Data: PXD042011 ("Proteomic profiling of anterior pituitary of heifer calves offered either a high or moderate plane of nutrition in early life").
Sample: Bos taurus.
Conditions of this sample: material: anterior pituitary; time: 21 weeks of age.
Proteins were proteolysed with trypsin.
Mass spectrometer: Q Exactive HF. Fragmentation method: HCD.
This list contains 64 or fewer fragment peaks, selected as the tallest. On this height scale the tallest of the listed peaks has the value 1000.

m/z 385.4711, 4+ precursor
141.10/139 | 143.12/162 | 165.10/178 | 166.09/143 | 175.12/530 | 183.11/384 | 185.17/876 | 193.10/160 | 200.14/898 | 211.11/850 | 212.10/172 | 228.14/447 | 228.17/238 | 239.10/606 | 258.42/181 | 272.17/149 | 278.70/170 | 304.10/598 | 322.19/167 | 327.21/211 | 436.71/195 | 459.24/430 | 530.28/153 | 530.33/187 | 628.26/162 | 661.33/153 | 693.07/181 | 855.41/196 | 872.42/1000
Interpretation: VLNIVKPNMAHFR, 0.99
Error: +0.1 ppm
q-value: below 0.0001
Neutral mass: 1537.855 Da
Peaks accounted for:
* 175.12 = y1
* 185.17 = a2
* 322.19 = y2
* 327.21 = b3
* 436.71 = y7++
* 459.24 = y3
* 530.28 = y4
* 661.33 = y5
* 855.41 = y7-NH3
* 872.42 = y7